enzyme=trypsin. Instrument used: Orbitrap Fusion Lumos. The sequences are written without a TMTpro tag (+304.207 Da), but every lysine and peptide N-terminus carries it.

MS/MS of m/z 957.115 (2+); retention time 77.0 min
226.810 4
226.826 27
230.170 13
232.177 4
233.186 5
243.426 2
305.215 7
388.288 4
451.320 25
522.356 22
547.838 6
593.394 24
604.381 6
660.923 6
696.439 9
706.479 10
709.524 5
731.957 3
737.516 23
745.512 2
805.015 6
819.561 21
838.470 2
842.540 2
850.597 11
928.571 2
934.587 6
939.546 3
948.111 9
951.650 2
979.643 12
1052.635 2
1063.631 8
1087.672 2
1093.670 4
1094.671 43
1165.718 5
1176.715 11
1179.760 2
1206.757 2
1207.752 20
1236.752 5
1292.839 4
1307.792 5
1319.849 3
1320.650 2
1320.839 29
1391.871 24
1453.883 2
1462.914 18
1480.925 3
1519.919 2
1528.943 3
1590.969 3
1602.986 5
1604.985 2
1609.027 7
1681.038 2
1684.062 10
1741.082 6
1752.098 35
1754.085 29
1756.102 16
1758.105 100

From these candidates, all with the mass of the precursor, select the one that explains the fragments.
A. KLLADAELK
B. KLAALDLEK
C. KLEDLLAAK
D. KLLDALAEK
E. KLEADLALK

Candidate C, KLEDLLAAK. Matched b and y ion counts: 7 for A, 7 for B, 21 for C, 7 for D and 10 for E.

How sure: 99%
Peak identities:
  451.320 y1
  522.356 y2
  593.394 y3
  706.479 y4
  819.561 y5
  934.587 y6
  1063.631 y7
  1176.715 y8
  737.516 b1
  850.597 b2
  979.643 b3
  1094.671 b4
  547.838 b4^2
  1207.752 b5
  604.381 b5^2
  1320.839 b6
  660.923 b6^2
  1391.871 b7
  696.439 b7^2
  1462.914 b8
  731.957 b8^2
  709.524 a1
  951.650 a3
  1179.760 a5
  1292.839 a6
  948.111 precursor-H2O^2
  305.215 intact tag